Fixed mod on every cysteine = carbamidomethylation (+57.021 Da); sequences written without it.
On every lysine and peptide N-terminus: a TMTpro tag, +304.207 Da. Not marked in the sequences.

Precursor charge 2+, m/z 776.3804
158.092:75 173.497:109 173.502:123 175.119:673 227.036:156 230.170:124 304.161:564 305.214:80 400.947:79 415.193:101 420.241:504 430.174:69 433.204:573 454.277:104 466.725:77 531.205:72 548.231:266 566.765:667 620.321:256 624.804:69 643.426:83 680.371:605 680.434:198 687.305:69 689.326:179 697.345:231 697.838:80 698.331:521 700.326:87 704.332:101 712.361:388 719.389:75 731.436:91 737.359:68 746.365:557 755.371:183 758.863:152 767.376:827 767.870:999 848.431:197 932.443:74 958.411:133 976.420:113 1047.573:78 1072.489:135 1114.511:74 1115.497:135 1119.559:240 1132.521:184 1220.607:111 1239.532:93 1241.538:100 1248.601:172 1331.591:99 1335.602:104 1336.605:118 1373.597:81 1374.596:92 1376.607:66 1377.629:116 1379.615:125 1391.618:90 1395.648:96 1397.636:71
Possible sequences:
- DAEVERDEER (confidence 0.99)
Error: -2.2 ppm
Share of listed intensity explained: 56%
Protein match: Myosin heavy chain 14 (Myh14, A0A8I6A9A3)
Protein positions: 1662-1671
Species: Rattus norvegicus
Observed mass: 1550.746 Da
Labelled peaks: y1 (175.12) | y2 (304.16) | y3 (433.20) | y4 (548.23) | y5 (704.33) | y7 (932.44) | y7^2 (466.73) | y9 (1132.52) | y9^2 (566.77) | b1 (420.24) | b3 (620.32) | b4 (719.39) | b5 (848.43) | b7 (1119.56) | b8 (1248.60) | b8^2 (624.80) | b9^2 (689.33) | y1-NH3 (158.09) | y3-H2O (415.19) | y4-NH3 (531.21) | y5-NH3 (687.31) | y9-H2O (1114.51) | y9-NH3 (1115.50) | a8 (1220.61) | prec-H2O^2 (767.38) | prec-NH3^2 (767.87) | whole tag (305.21)

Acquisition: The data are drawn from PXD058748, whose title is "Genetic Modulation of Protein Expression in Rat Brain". The sample was obtained from Rattus norvegicus. Conditions of this sample: material: whole brain. Digestion was done with trypsin. Instrument: Orbitrap Fusion; fragmentation: HCD.